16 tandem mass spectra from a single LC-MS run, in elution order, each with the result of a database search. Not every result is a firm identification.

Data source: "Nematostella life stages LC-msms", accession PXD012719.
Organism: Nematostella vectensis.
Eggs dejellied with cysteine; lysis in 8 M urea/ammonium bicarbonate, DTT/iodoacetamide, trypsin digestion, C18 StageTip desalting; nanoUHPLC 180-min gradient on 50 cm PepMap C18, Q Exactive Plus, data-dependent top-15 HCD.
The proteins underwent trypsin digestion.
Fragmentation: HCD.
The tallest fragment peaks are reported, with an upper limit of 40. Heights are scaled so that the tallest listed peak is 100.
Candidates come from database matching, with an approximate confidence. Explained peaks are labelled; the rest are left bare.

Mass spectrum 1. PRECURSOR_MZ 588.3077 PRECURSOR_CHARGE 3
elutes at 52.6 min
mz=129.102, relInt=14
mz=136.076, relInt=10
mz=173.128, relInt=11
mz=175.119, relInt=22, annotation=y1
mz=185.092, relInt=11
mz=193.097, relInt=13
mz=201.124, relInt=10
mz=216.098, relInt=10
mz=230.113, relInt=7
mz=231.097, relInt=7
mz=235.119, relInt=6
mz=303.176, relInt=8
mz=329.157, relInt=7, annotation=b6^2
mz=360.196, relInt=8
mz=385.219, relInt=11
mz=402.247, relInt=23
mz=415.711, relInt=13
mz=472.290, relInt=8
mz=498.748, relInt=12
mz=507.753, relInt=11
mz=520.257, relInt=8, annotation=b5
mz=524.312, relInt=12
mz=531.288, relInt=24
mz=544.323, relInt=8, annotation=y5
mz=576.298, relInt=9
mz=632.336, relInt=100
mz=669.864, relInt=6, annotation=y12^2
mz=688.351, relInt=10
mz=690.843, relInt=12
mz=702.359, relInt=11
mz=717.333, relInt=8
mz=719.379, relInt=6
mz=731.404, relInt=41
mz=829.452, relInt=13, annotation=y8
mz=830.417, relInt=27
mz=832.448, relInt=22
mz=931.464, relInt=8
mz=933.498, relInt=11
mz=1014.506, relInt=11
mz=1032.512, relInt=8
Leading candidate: HDAVPHFKGEVGQLAR picked at isotope +2 [0.70]

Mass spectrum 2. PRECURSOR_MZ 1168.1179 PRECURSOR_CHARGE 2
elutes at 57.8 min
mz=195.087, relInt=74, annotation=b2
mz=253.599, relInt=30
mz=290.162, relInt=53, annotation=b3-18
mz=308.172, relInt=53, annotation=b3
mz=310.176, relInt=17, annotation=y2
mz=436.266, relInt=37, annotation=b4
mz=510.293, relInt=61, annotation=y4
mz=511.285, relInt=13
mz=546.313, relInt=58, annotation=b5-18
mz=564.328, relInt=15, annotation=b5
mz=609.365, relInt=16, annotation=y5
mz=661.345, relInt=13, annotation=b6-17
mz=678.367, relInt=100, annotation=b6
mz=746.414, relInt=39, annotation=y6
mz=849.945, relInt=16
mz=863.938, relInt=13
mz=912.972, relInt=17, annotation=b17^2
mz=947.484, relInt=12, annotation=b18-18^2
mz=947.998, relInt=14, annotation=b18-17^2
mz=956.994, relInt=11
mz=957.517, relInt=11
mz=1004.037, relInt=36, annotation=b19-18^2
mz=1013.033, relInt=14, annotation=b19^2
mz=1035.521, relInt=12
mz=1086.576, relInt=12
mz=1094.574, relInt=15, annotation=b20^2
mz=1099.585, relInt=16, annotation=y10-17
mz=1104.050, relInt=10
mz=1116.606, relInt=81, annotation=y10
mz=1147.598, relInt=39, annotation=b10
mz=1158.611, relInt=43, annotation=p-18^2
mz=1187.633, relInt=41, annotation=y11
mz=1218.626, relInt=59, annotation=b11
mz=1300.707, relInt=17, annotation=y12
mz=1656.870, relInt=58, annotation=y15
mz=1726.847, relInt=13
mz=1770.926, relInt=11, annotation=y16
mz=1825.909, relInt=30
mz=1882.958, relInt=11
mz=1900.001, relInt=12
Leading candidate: HGLKQNPC[Carbamidomethyl]VLAPTTAHVSLYK picked at isotope +1 [0.90]
PTMs: carbamidomethylation on C8

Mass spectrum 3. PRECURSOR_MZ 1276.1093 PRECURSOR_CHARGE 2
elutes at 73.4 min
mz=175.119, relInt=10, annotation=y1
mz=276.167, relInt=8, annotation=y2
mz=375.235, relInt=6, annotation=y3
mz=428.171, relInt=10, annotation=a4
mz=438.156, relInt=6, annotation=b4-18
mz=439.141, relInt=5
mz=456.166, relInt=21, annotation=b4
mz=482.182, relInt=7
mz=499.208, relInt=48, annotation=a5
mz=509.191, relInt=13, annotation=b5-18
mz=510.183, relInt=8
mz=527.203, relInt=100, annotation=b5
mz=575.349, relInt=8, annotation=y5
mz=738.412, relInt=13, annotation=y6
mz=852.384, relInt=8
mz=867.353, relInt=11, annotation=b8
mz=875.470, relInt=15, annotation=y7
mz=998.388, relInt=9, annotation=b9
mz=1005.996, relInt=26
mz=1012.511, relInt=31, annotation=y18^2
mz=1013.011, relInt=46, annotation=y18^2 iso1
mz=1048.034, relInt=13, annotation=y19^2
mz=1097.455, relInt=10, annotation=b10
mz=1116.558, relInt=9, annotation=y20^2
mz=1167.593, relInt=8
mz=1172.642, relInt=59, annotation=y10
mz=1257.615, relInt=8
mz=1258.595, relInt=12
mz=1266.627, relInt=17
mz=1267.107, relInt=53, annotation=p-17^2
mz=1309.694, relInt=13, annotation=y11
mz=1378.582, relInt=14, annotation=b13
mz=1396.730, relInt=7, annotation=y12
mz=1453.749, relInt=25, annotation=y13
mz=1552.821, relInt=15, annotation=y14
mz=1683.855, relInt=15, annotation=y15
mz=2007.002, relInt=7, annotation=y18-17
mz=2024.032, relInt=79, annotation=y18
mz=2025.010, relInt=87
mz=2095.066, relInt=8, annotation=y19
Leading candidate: C[Carbamidomethyl]GTHAPGWMVGSHPSLHYSLVTR picked at isotope +1 [0.99]
PTMs: carbamidomethylation on C1 | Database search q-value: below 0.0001

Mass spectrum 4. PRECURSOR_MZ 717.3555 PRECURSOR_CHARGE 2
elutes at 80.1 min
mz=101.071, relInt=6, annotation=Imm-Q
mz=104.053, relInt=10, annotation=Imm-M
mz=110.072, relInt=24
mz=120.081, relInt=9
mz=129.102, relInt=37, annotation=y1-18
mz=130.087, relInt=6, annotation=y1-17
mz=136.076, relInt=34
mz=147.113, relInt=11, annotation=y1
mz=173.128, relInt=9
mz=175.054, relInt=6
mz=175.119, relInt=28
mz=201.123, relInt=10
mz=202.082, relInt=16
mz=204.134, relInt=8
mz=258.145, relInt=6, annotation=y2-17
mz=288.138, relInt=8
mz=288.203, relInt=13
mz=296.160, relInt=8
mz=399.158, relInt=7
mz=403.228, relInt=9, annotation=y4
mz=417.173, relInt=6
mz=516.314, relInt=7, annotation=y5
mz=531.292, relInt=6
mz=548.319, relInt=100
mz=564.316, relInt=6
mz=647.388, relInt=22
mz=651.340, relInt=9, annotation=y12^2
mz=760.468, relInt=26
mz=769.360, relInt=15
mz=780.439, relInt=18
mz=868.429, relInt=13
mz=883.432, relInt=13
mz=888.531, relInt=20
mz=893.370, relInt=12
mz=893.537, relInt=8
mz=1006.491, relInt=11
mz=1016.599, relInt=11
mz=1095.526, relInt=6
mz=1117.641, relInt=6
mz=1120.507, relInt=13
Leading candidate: MPAC[Carbamidomethyl]NVMILGAQK picked at isotope +1 [0.80]

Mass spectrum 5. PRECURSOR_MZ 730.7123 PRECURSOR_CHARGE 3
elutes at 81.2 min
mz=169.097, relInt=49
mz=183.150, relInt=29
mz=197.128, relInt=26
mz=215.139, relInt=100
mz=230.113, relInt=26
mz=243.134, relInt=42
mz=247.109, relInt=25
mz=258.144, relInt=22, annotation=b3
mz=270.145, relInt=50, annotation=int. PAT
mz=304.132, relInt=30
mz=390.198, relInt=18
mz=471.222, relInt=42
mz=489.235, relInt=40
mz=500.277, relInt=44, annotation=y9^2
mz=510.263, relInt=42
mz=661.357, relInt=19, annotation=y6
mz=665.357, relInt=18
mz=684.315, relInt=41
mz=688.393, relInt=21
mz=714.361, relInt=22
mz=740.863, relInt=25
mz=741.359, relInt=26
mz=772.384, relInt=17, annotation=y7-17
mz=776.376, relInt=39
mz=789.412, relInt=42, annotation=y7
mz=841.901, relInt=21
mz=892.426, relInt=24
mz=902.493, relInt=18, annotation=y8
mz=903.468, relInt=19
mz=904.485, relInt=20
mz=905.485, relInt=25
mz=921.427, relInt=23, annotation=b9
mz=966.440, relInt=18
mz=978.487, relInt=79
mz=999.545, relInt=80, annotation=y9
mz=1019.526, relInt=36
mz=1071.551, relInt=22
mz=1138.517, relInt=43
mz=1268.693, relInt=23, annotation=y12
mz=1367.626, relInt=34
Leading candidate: LSGQSADYVPATPIQENGTIK picked at isotope +1 [0.90]
PTMs: none | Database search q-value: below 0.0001

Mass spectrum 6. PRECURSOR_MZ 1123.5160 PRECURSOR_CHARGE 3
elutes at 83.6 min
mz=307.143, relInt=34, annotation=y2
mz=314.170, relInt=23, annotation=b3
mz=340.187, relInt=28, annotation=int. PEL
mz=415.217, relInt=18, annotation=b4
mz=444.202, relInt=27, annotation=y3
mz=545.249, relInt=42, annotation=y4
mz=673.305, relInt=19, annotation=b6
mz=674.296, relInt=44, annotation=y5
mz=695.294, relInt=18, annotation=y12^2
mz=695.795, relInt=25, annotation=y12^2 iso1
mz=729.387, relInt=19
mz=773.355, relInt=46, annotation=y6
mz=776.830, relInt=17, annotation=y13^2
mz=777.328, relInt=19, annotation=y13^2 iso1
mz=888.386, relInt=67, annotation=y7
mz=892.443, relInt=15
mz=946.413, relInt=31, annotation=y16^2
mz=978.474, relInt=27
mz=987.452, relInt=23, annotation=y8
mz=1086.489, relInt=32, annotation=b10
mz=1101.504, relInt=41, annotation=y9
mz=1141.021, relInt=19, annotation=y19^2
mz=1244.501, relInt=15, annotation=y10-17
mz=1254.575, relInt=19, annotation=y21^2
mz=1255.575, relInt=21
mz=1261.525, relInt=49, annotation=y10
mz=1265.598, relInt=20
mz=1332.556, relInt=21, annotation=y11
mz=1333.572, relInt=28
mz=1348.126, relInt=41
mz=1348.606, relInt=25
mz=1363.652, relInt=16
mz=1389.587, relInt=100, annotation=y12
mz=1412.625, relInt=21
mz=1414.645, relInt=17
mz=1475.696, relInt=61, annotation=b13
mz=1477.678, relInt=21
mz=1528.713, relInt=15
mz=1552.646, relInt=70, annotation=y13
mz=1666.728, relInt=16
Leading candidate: IAETEEGENIKFNPELYGAC[Carbamidomethyl]NVDVETHC[Carbamidomethyl]K picked at isotope +2 [0.99]
PTMs: carbamidomethylation on C20 and carbamidomethylation on C28 | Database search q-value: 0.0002

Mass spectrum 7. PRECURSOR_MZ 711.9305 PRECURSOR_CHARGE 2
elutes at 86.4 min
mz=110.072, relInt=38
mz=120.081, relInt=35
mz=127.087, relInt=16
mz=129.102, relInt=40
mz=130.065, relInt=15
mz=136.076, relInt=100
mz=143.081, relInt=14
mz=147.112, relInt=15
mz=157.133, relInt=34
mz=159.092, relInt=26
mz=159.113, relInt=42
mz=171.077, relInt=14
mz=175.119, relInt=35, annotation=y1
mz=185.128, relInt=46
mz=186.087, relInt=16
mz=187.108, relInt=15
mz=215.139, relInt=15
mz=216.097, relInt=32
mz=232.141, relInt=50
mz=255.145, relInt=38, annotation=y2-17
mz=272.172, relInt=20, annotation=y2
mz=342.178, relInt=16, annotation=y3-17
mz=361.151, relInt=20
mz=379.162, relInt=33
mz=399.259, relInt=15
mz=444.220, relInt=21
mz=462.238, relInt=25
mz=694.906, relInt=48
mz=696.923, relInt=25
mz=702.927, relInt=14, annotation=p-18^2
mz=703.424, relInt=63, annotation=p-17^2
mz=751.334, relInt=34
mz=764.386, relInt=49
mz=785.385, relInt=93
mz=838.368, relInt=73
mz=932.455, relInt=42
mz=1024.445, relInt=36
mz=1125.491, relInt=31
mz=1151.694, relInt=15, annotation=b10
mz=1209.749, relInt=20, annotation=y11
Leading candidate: [Carbamidomethyl]-RGILNLVQISPR [0.35]

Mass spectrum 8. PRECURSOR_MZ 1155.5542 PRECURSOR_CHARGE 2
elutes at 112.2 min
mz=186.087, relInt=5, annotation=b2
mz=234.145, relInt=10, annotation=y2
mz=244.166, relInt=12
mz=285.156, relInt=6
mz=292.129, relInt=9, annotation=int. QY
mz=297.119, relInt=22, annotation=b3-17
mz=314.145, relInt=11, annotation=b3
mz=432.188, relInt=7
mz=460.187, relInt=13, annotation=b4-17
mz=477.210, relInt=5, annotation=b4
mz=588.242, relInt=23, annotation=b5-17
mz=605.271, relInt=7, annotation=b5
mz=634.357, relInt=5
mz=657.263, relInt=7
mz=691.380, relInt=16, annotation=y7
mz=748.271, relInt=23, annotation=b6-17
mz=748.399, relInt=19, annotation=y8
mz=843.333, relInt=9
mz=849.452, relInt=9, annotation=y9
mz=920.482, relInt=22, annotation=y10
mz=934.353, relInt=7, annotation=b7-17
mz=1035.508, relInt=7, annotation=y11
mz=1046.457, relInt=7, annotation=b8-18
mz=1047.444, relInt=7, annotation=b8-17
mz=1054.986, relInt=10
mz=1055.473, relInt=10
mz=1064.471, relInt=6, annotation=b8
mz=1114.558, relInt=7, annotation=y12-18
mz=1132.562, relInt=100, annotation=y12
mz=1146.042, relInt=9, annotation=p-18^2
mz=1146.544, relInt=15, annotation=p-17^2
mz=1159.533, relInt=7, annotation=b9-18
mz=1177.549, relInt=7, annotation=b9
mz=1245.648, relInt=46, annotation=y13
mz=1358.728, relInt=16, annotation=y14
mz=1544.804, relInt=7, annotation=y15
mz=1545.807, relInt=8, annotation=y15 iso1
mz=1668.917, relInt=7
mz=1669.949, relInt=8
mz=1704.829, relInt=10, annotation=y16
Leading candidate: QGQYQC[Carbamidomethyl]WILPDATGPGGFVSK picked at isotope +1 [0.99]
PTMs: carbamidomethylation on C6 | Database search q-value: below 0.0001

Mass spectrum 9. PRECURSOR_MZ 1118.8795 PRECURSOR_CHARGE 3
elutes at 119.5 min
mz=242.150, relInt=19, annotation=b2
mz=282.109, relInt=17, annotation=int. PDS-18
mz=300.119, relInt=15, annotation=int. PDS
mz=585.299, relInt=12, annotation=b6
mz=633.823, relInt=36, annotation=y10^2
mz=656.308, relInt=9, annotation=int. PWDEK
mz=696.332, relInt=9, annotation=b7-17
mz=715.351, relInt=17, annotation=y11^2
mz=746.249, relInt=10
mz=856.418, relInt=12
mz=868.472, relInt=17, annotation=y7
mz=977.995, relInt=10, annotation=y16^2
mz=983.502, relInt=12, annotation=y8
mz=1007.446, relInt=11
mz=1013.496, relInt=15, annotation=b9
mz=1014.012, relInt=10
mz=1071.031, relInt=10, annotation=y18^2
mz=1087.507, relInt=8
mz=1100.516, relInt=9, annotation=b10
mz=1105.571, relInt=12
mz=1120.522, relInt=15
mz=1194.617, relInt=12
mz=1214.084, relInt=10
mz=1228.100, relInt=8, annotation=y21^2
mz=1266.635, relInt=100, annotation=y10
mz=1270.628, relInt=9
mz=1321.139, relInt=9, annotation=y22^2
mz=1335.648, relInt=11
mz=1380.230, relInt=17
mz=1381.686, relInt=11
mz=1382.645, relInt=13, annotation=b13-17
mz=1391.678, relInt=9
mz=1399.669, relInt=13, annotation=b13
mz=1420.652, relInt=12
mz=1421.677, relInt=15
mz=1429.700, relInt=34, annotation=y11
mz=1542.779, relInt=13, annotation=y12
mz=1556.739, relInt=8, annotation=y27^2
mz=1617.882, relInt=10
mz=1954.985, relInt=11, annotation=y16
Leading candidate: IQTGNAQWNSLDAPDSLLYPWDEKSTYIK picked at isotope +1 [0.85]
PTMs: none | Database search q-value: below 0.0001

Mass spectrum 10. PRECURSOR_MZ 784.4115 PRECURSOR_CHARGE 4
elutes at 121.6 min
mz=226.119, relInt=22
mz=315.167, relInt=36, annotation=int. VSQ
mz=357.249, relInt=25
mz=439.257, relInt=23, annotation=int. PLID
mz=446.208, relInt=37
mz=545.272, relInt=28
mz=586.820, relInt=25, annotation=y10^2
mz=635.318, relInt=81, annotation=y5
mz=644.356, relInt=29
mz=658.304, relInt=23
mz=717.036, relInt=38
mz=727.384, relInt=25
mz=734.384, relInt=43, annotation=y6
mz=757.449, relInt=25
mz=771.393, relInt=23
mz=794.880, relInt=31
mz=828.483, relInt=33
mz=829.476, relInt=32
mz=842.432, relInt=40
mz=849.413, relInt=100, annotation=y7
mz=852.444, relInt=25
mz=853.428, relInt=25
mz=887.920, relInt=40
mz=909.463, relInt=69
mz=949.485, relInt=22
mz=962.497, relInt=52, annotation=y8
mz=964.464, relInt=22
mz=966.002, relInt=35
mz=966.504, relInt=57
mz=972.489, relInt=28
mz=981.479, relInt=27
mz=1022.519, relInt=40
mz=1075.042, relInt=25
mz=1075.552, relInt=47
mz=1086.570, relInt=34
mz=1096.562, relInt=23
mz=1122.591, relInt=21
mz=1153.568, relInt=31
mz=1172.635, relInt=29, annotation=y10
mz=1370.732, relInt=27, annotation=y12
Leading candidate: GFGDISAALASNHALHSLPTPLIDVSQC[Carbamidomethyl]IK picked at isotope +2 [0.55] or GFGDISAALASN[Deamidated]HALHSLPTPLIDVSQC[Carbamidomethyl]IK picked at isotope +1 [0.05]

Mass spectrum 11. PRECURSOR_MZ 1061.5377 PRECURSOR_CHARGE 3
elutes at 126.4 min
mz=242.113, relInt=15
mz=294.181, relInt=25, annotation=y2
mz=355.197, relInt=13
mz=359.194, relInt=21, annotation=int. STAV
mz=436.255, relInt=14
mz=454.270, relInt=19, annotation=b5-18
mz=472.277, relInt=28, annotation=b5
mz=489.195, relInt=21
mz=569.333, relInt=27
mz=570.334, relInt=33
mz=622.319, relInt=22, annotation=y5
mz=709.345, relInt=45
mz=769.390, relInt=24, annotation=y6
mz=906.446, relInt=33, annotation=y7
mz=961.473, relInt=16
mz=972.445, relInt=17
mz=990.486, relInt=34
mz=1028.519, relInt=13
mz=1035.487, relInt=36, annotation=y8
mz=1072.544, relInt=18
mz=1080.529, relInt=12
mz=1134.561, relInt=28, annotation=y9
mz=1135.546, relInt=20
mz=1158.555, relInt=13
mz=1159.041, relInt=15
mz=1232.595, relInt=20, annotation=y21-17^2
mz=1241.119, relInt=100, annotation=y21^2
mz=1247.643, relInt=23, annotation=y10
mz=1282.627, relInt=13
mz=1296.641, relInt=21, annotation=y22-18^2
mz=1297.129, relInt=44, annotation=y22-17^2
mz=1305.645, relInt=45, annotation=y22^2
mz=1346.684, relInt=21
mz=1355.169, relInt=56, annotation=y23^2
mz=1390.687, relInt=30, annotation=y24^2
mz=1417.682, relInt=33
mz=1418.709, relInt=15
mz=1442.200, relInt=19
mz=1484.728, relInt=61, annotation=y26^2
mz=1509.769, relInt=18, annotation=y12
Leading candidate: VLSTAVEPNLGGRDFDYVLVEHFAQEFK picked at isotope +2 [0.99]
PTMs: none | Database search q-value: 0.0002

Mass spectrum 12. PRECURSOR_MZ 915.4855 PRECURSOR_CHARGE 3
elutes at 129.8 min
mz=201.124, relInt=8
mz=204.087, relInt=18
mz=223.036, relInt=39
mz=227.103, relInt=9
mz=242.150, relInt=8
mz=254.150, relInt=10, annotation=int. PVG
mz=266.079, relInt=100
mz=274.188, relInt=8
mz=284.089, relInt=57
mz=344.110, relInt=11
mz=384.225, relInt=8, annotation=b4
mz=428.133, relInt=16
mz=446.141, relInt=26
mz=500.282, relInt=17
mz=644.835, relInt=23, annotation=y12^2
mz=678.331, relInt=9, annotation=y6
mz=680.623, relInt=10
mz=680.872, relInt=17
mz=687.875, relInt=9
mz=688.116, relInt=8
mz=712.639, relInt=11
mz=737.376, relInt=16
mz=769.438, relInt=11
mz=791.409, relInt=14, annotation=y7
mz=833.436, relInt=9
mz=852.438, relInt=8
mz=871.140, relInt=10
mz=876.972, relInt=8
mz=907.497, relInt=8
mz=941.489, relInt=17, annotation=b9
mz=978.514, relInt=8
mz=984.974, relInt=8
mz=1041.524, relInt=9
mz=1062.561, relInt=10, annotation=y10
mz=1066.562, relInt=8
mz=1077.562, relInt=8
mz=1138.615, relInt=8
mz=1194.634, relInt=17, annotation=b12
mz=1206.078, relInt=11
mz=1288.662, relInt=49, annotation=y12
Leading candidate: AALQIGNC[Carbamidomethyl]LPVGIM[Oxidation]PEGTIISSVEEK picked at isotope +2 [0.90]
PTMs: carbamidomethylation on C8 and oxidation on M14 | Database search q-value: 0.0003

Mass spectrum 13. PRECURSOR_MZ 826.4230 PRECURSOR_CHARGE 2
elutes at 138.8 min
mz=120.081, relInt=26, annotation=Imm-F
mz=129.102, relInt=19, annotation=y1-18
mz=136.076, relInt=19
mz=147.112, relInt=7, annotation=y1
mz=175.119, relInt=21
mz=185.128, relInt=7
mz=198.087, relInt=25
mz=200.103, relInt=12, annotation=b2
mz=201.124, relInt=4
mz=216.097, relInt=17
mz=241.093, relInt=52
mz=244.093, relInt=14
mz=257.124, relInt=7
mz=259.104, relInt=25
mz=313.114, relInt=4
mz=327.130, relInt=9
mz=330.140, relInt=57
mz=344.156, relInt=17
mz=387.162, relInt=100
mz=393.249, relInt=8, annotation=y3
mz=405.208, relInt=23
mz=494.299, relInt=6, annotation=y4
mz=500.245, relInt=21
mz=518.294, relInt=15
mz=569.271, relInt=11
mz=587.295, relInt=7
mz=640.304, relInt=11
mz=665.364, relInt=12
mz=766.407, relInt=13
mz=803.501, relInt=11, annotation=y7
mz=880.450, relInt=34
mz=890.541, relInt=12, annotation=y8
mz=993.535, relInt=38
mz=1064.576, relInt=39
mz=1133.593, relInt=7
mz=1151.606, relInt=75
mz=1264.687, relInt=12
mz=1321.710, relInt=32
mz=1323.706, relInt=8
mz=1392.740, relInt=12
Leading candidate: [Carbamyl]-GVDQDGFSPVLTVFK [0.35]

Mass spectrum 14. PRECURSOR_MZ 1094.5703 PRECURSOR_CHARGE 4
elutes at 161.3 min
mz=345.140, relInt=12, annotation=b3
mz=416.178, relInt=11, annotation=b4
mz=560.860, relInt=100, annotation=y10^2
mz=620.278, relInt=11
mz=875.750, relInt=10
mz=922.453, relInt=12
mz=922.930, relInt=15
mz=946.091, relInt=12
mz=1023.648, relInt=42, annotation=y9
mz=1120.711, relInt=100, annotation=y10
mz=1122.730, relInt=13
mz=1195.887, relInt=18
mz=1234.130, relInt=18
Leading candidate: TENAPFWQLLNIFAFGTYTDYKDNMGTLPPLTPVQIKK picked at isotope +3 [0.55]

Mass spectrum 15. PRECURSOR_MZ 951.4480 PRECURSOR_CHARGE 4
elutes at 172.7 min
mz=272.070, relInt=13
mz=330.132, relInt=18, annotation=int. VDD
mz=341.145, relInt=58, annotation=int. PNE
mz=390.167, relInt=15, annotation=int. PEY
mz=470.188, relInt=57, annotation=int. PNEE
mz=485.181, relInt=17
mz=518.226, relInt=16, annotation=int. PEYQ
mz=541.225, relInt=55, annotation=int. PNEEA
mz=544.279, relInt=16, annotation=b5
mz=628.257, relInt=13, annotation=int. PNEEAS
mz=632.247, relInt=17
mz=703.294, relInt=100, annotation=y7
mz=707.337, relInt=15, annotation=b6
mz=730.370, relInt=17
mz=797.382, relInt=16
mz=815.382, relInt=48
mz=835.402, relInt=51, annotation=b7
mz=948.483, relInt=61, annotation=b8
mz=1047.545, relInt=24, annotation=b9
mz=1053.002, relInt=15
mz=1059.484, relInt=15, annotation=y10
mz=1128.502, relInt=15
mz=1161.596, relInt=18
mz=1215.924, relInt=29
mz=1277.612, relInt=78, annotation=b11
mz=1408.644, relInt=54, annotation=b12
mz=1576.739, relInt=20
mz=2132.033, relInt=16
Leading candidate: IGFPEYQLVDDMIQC[Carbamidomethyl]VNFLAEEEDKLPNEEASG picked at isotope +3 [0.85] or IGFPEYQLVDDMIQC[Carbamidomethyl]VN[Deamidated]FLAEEEDKLPNEEASG picked at isotope +2 [0.05]
PTMs: carbamidomethylation on C15 | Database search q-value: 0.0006

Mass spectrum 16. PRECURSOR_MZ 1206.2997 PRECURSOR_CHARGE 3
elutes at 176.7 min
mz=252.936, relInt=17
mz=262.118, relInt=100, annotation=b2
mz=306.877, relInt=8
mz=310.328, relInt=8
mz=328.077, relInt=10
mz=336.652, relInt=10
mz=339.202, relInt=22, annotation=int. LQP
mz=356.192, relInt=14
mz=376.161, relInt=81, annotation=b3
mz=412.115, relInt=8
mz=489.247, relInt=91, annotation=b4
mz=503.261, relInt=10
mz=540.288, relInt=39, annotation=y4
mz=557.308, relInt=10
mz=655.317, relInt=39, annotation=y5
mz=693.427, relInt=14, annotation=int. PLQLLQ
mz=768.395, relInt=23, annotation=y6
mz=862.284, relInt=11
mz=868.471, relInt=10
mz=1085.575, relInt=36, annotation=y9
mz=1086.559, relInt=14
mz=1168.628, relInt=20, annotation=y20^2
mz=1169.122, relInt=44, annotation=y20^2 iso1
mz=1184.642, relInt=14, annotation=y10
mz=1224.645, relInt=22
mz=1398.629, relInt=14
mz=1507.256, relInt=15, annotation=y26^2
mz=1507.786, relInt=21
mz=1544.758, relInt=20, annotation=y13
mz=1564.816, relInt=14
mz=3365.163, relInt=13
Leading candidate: NFNLISFDSLQPLQLLQVMNDVFAVIDQQHK picked at isotope +2 [0.85]
PTMs: none | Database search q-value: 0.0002